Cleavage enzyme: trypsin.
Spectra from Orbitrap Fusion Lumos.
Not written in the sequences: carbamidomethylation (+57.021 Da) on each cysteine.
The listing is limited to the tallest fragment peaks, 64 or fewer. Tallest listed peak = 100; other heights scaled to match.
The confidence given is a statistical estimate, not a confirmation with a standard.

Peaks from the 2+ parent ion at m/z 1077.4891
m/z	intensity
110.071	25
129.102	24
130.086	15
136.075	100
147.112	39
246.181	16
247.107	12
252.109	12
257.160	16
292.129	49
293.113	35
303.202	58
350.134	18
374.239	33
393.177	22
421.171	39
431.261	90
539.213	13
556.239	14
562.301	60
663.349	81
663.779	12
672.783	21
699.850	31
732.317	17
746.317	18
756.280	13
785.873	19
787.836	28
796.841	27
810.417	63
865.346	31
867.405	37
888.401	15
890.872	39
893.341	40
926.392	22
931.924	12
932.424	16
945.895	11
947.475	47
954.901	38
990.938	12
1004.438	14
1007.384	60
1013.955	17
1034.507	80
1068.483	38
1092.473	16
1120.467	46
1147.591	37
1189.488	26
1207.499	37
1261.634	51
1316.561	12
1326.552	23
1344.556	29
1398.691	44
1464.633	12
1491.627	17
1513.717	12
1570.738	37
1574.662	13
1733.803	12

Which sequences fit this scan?
- AGYEYGDHNLSHFTMGAGVK (99%)

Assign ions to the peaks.
* 147.112 = y1
* 246.181 = y2
* 303.202 = y3
* 374.239 = y4
* 431.261 = y5
* 562.301 = y6
* 663.349 = y7
* 810.417 = y8
* 947.475 = y9
* 1034.507 = y10
* 1147.591 = y11
* 1261.634 = y12
* 1398.691 = y13
* 699.850 = y13^2
* 1513.717 = y14
* 1570.738 = y15
* 785.873 = y15^2
* 1733.803 = y16
* 867.405 = y16^2
* 931.924 = y17^2
* 292.129 = b3
* 421.171 = b4
* 756.280 = b7
* 893.341 = b8
* 1007.384 = b9
* 1120.467 = b10
* 1207.499 = b11
* 1344.556 = b12
* 672.783 = b12^2
* 1491.627 = b13
* 746.317 = b13^2
* 796.841 = b14^2
* 890.872 = b16^2
* 926.392 = b17^2
* 954.901 = b18^2
* 1004.438 = b19^2
* 129.102 = y1-18
* 130.086 = y1-17
* 1189.488 = b11-18
* 1326.552 = b12-18
* 663.779 = b12-18^2
* 1574.662 = b14-18
* 787.836 = b14-18^2
* 945.895 = b18-18^2
* 393.177 = a4
* 865.346 = a8
* 1092.473 = a10
* 1316.561 = a12
* 1068.483 = prec-18^2
* 252.109 = int(HN)
* 293.113 = int(YE)
* 350.134 = int(GYE)
* 110.071 = imm. H
* 136.075 = imm. Y
* 932.424 = y17^2 M+1

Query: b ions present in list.
b3, b4, b7, b8, b9, b10, b11, b12, b13, b14, b16, b17, b18 and b19.

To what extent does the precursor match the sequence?
The m/z should be 1077.4891 in theory, so the error is 0.0 ppm.

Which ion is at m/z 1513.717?
The identity of the m/z 1513.717 peak is y14: the last 14 residues (DHNLSHFTMGAGVK), charge 1+.